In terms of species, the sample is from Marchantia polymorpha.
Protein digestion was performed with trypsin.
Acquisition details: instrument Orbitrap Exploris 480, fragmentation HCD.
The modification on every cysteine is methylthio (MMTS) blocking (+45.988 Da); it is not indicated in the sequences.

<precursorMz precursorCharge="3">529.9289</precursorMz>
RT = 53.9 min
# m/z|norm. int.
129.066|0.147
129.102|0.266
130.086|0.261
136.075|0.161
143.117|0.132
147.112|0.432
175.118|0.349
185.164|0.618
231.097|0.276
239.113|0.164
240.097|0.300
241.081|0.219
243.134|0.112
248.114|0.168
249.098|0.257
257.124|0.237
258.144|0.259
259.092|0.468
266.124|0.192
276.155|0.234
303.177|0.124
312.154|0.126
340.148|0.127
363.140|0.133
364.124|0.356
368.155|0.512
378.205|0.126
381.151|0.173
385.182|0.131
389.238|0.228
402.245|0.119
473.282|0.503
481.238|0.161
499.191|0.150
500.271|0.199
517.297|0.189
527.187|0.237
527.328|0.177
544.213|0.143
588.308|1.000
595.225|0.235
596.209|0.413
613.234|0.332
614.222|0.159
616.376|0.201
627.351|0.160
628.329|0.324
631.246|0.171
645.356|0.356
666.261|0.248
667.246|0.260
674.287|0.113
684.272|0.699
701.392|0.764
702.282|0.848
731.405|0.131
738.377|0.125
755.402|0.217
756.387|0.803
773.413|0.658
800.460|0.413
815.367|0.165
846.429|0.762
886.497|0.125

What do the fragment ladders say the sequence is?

The neutral mass of the precursor (m/z 529.9289, 3+) is 1586.765 Da.

y ions, from the C-terminus, starting at water plus a proton (19.018):
y1 147.112: +128.094 = K
y2 276.155: +129.043 = E
y3 389.238: +113.083 = L/I
y4 517.297: +128.059 = Q
y5 645.356: +128.059 = Q
y6 773.413: +128.057 = Q
y7 886.497: +113.084 = L/I
From the last y ion to the intact peptide (MH+): 701.28 = a gap, not read here

The b ladder begins at 1.007 (a proton) and is read from the N-terminus:
b2 266.124: +265.117 = a gap consistent with H + Q
b3 381.151: +115.027 = D
b4 544.213: +163.062 = Y
b5 631.246: +87.033 = S
b6 702.282: +71.036 = A
b7 815.367: +113.085 = L/I

Result: <gap 265.117>DYSALQQQLEK, incomplete where a mass is shown. L stands for leucine or isoleucine, which have the same mass.

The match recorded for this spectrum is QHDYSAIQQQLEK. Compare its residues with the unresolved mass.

QH accounts for the 265.117 gap (calc. 265.117).
Total: 1586.769 Da calculated, 1586.765 Da from the precursor.

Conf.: secure
Assigned peaks:
y1 147.112
y2 276.155
y3 389.238
y4 517.297
y5 645.356
y6 773.413
y7 886.497
b2 266.124
b3 381.151
b4 544.213
b5 631.246
b6 702.282
b7 815.367
y1-H2O 129.102
y1-NH3 130.086
y2-H2O 258.144
y4-NH3 500.271
y5-H2O 627.351
y5-NH3 628.329
y6-H2O 755.402
y6-NH3 756.387
y6-H2O++ 378.205
b2-H2O 248.114
b2-NH3 249.098
b3-H2O 363.140
b3-NH3 364.124
b4-NH3 527.187
b5-H2O 613.234
b5-NH3 614.222
b6-H2O 684.272
a6 674.287
int(LE) 243.134
int(QQ) 257.124
int(QQQ) 385.182
Y immonium 136.075